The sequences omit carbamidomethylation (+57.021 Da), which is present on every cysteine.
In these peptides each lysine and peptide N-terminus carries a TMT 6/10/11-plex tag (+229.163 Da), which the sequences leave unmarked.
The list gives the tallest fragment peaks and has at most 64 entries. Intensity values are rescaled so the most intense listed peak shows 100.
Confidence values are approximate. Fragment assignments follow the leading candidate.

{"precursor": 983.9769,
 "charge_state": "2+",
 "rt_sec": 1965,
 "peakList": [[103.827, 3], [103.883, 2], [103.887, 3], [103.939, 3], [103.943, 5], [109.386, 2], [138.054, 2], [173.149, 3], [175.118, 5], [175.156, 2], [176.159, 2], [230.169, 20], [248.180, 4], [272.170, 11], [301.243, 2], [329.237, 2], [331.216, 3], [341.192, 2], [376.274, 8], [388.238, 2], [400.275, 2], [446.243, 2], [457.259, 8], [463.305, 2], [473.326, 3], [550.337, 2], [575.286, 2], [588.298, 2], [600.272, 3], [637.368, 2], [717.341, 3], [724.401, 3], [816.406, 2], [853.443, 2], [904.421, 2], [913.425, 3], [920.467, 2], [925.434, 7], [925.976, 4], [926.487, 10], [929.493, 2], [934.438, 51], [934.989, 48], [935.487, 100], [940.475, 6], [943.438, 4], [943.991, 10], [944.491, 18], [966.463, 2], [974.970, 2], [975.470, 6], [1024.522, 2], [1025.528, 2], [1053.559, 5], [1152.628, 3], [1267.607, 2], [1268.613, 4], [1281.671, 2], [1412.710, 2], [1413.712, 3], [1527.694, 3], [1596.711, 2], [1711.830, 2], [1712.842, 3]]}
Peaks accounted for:
intact tag 230.17
b1 331.22
y1 376.27
b2 388.24
b3-H3PO4 457.26
y2 463.31
y3 550.34
b4-H3PO4 588.30
y4 637.37
b5-H3PO4 717.34
y5 724.40
b6-H3PO4 816.41
y6 853.44
b7-H3PO4 929.49
p-H3PO4^2+ 934.99
p-H3PO4^2+ isotope 935.49
y7 940.48
p-H2O^2+ 974.97
y8 1053.56
y9 1152.63
y10 1281.67
y11 1412.71
y11 isotope 1413.71
Sequences that fit:
1. TGS[+79.9663]MEVLSESSSSK (very strong)
Formula: C72[13C]8H138N17[15N]2O33PS
Theoretical neutral mass: 1965.9372 Da
From protein: Inositol hexakisphosphate and diphosphoinositol-pentakisphosphate kinase (ppip5k1a, A0AB32TTL5)
Position in protein: 972-985

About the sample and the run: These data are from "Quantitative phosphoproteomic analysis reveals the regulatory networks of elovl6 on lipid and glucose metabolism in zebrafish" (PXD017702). Source organism: Danio rerio. Peptides were produced with trypsin as the protease. Instrument = Q Exactive Plus; fragmentation = HCD.